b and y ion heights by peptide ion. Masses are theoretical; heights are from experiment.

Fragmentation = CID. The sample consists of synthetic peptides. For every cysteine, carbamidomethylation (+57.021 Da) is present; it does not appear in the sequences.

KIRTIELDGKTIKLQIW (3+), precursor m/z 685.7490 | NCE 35
[205.097] 8 = y1
[242.186] 7 = b2
[318.181] 12 = y2
[371.235] 4 = b6(2+)
[398.287] 3 = b3
[427.777] 15 = b7(2+)
[446.240] 3 = y3
[485.290] 26 = b8(2+)
[499.335] 6 = b4
[513.801] 4 = b9(2+)
[515.326] 8 = y8(2+)
[543.837] 29 = y9(2+)
[559.324] 10 = y4
[577.848] 57 = b10(2+)
[601.351] 6 = y10(2+)
[612.419] 67 = b5
[628.372] 32 = b11(2+)
[657.893] 26 = y11(2+)
[722.414] 3 = y12(2+)
[741.462] 31 = b6
[748.962] 18 = b13(2+)
[778.956] 3 = y13(2+)
[800.503] 17 = y6
[805.504] 40 = b14(2+)
[829.480] 6 = y14(2+)
[854.546] 14 = b7
[869.533] 72 = b15(2+)
[901.551] 39 = y7
[907.530] 3 = y15(2+)
[926.075] 100 = b16(2+)
[964.072] 4 = y16(2+)
[969.573] 81 = b8
[1026.594] 11 = b9
[1029.646] 3 = y8
[1086.667] 4 = y9
[1154.689] 4 = b10
[1201.694] 1 = y10

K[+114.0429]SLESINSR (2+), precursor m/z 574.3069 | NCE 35
[175.119] 3 = y1
[245.143] 2 = y4(2+)
[262.151] 10 = y2
[330.177] 23 = b2
[376.194] 40 = y3
[443.261] 35 = b3
[443.735] 9 = b7(2+)
[453.238] 1 = y8(2+)
[487.251] 2 = b8(2+)
[489.278] 21 = y4
[659.336] 8 = b5
[705.353] 70 = y6
[772.420] 17 = b6
[818.437] 100 = y7
[886.463] 8 = b7
[905.469] 28 = y8
[973.495] 3 = b8

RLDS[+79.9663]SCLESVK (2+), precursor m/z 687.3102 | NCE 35
[246.181] 5 = y2
[270.192] 21 = b2
[288.174] 1 = y5(2+)
[320.129] 2 = b5(2+)
[333.213] 55 = y3
[368.189] 2 = y6(2+)
[385.219] 100 = b3
[400.144] 1 = b6(2+)
[411.705] 4 = y7(2+)
[456.686] 7 = b7(2+)
[462.256] 18 = y4
[495.204] 5 = y8(2+)
[521.207] 3 = b8(2+)
[575.340] 15 = y5
[609.260] 2 = y10(2+)
[614.257] 6 = b10(2+)
[735.371] 42 = y6
[799.280] 4 = b6
[912.365] 11 = b7
[989.401] 26 = y8
[1041.407] 48 = b8
[1104.428] 13 = y9
[1128.439] 7 = b9
[1217.512] 4 = y10
[1227.508] 18 = b10

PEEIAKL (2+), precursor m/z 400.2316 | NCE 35
[132.102] 15 = y1
[227.103] 61 = b2
[260.197] 20 = y2
[287.184] 2 = y5(2+)
[331.234] 17 = y3
[334.684] 22 = b6(2+)
[356.145] 48 = b3
[444.318] 23 = y4
[469.229] 26 = b4
[540.266] 71 = b5
[573.361] 100 = y5
[668.361] 35 = b6
[702.403] 37 = y6

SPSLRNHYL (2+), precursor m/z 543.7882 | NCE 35
[185.092] 1 = b2
[295.165] 11 = y2
[396.709] 21 = b7(2+)
[408.230] 1 = y6(2+)
[432.224] 2 = y3
[451.746] 8 = y7(2+)
[478.241] 100 = b8(2+)
[500.272] 8 = y8(2+)
[655.352] 3 = b6
[702.368] 4 = y5
[792.411] 27 = b7
[815.452] 2 = y6
[902.484] 5 = y7

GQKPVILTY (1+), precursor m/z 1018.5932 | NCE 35
[396.213] 1 = y3
[411.235] 4 = b4
[509.297] 1 = y4
[510.303] 14 = b5
[608.365] 5 = y5
[623.388] 50 = b6
[705.418] 64 = y6
[736.472] 100 = b7
[833.513] 27 = y7
[837.519] 99 = b8

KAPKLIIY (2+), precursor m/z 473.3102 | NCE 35
[182.081] 47 = y1
[200.139] 18 = b2
[295.165] 30 = y2
[297.192] 2 = b3
[325.218] 1 = y5(2+)
[326.231] 5 = b6(2+)
[373.744] 23 = y6(2+)
[382.773] 74 = b7(2+)
[408.249] 3 = y3
[409.263] 2 = y7(2+)
[425.287] 5 = b4
[521.333] 5 = y4
[538.371] 15 = b5
[649.428] 2 = y5
[651.455] 40 = b6
[746.481] 100 = y6
[764.539] 64 = b7
[817.518] 42 = y7

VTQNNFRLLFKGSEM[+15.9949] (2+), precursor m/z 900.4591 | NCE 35
[439.149] 10 = y4
[548.795] 14 = y9(2+)
[567.244] 29 = y5
[622.329] 14 = y10(2+)
[704.336] 10 = b6
[709.899] 19 = b12(2+)
[714.313] 43 = y6
[736.372] 10 = y12(2+)
[753.415] 19 = b13(2+)
[800.401] 19 = y13(2+)
[817.936] 67 = b14(2+)
[827.397] 19 = y7
[850.925] 33 = y14(2+)
[860.437] 38 = b7
[940.481] 10 = y8
[973.521] 14 = b8
[1086.605] 86 = b9
[1096.582] 10 = y9
[1233.674] 100 = b10
[1243.650] 10 = y10
[1361.769] 81 = b11
[1418.790] 10 = b12
[1471.736] 5 = y12
[1505.822] 5 = b13

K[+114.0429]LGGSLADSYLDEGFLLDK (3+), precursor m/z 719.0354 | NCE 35
[244.658] 17 = y4(2+)
[262.140] 31 = y2
[279.156] 4 = b5(2+)
[318.192] 12 = y5(2+)
[335.698] 2 = b6(2+)
[346.703] 3 = y6(2+)
[356.229] 16 = b2
[371.216] 6 = b7(2+)
[375.224] 33 = y3
[411.224] 6 = y7(2+)
[413.251] 6 = b3
[428.730] 10 = b8(2+)
[468.737] 6 = y8(2+)
[470.272] 11 = b4
[472.246] 16 = b9(2+)
[488.308] 53 = y4
[525.279] 29 = y9(2+)
[553.777] 36 = b10(2+)
[557.304] 16 = b5
[606.811] 30 = y10(2+)
[610.320] 83 = b11(2+)
[635.376] 36 = y5
[650.327] 27 = y11(2+)
[667.833] 51 = b12(2+)
[670.388] 56 = b6
[692.398] 87 = y6
[707.840] 19 = y12(2+)
[732.354] 27 = b13(2+)
[741.425] 25 = b7
[743.359] 16 = y13(2+)
[760.865] 34 = b14(2+)
[799.901] 21 = y14(2+)
[821.440] 49 = y7
[834.399] 66 = b15(2+)
[843.417] 17 = y15(2+)
[856.452] 42 = b8
[871.928] 27 = y16(2+)
[890.941] 45 = b16(2+)
[900.439] 19 = y17(2+)
[936.467] 100 = y8
[943.484] 23 = b9
[947.483] 68 = b17(2+)
[956.981] 19 = y18(2+)
[1004.997] 33 = b18(2+)
[1049.551] 56 = y9
[1106.548] 18 = b10
[1212.615] 7 = y10
[1219.632] 5 = b11
[1299.647] 2 = y11
[1334.659] 1 = b12